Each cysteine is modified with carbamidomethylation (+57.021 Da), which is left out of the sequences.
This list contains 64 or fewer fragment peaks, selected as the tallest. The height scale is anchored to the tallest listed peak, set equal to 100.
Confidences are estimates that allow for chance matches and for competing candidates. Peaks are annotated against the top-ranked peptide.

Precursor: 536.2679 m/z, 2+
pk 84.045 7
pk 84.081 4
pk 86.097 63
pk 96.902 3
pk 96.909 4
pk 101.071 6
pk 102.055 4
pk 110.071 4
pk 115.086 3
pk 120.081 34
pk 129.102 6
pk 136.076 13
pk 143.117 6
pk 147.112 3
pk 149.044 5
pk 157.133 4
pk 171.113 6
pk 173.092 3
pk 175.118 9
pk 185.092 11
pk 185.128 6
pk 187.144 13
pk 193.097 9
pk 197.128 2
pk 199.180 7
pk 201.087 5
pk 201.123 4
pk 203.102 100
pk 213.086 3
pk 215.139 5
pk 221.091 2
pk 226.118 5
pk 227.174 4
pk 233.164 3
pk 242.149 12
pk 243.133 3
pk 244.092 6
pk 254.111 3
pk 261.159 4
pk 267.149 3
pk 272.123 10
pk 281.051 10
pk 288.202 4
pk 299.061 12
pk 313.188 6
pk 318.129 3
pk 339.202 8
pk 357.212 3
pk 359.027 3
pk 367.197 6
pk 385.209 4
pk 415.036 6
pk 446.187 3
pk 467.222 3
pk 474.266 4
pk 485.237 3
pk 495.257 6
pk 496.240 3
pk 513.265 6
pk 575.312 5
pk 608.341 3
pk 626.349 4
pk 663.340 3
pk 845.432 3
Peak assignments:
203.102,y2 +PS
318.129,y3 +D
446.187,y5 +AG
201.087,b2 +EA
272.123,b3 +A
385.209,b4 +L
513.265,b5 +Q
626.349,b6 +I
185.092,y2-H2O
254.111,b3-H2O
367.197,b4-H2O
495.257,b5-H2O
496.240,b5-NH3
608.341,b6-H2O
102.055,a1
173.092,a2
357.212,a4
157.133,internal-AL-CO
185.128,internal-AL
213.086,internal-DP
242.149,internal-LQ
244.092,internal-AGD
313.188,internal-ALQ
84.045,E-H2O immonium
86.097,L/I immonium
101.071,Q immonium
Proposed peptide: EAALQIAGDPS (99%)
PTMs: none
Elemental formula: C45H74N12O18
Calculated monoisotopic mass: 1070.5244 Da
Error: -2.9 ppm
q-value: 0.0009
Stretches of unproven order: E1-A2, A7-G8, P10-S11

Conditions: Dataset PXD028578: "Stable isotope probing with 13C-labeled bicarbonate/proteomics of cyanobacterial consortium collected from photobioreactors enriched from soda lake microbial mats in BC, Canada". Recorded for this sample: organism: cyanobacterial consortium (Candidatus Phormidium alkaliphilum with heterotrophic bacteria); material: cell pellet; treatment: 13C-bicarbonate (2% 13C); setting: stirred photobioreactor, 16:8 h light:dark. Peptides were produced with trypsin as the protease. The peptide ions were fragmented by HCD; the mass spectrometer was Q Exactive.